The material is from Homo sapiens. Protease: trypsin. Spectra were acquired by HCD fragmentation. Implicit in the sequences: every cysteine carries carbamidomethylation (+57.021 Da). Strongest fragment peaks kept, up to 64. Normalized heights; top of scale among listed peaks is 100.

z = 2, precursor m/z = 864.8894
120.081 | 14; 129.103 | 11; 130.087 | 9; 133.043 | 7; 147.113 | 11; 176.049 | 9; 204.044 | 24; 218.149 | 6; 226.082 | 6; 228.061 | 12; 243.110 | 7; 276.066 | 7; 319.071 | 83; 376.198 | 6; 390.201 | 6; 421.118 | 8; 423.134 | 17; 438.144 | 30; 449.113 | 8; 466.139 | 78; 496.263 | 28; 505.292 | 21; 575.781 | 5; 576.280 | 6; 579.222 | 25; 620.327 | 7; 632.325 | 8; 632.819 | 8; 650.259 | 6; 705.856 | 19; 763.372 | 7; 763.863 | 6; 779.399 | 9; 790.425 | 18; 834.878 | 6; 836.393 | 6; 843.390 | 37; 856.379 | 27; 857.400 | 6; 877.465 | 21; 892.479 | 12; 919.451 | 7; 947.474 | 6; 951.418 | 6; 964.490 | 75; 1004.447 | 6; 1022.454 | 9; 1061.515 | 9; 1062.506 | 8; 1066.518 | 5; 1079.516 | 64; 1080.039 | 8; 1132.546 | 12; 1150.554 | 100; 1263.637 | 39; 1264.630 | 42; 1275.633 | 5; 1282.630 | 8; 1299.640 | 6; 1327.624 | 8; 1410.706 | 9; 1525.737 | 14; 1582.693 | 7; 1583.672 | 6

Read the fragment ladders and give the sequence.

The 2+ precursor at m/z 864.8894 corresponds to a neutral mass of 1727.764 Da.

y series (read from the C-terminus; start 19.018, water plus a proton):
y1 147.113: +128.095 = K
y2 218.149: +71.036 = A
y4 505.292: +287.143 = a mass that would fit M + R, or T + W
y ion 790.425: +285.133 = a mass that would fit E + R, or V + W
y ion 877.465: +87.040 = S
y ion 964.490: +87.025 = S
y ion 1079.516: +115.026 = D
y ion 1150.554: +71.038 = A
y ion 1263.637: +113.083 = L/I
y ion 1410.706: +147.069 = F
y ion 1525.737: +115.031 = D
Delta mass, final y ion to intact peptide (MH+): 203.03 = C(+57.02) with the terminal +43.01

The b ladder begins at 1.007 (a proton) and is read from the N-terminus:
b1 204.044: +203.037 = C(+57.02) with the terminal +43.01
b2 319.071: +115.027 = D
b3 466.139: +147.068 = F
b4 579.222: +113.083 = L/I
b5 650.259: +71.037 = A

Reading, N- to C-terminus: [Carbamyl]-CDFLADSS<285.133><287.143>AK (unresolved stretches are given as masses). Read L as L or I.

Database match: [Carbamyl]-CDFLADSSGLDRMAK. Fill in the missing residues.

Gap 285.133 -> GLD (285.132)
Gap 287.143 -> RM (287.142)
Its calculated mass is 1727.761 Da, and the precursor gives 1727.764.

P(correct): 0.99
Identified fragments:
ion	m/z
y1	147.113
y2	218.149
y4	505.292
y7	790.425
y8	877.465
y9	964.490
y10	1079.516
y11	1150.554
y11(2+)	575.781
y12	1263.637
y12(2+)	632.325
y13	1410.706
y13(2+)	705.856
y14	1525.737
y14(2+)	763.372
b1	204.044
b2	319.071
b3	466.139
b4	579.222
b5	650.259
y1-H2O	129.103
y1-NH3	130.087
y10-H2O	1061.515
y11-H2O	1132.546
a1	176.049
a3	438.144
precursor-NH3(2+)	856.379
immonium F	120.081
immonium C(cam)	133.043
y11(2+) iso1	576.280
y12 iso1	1264.630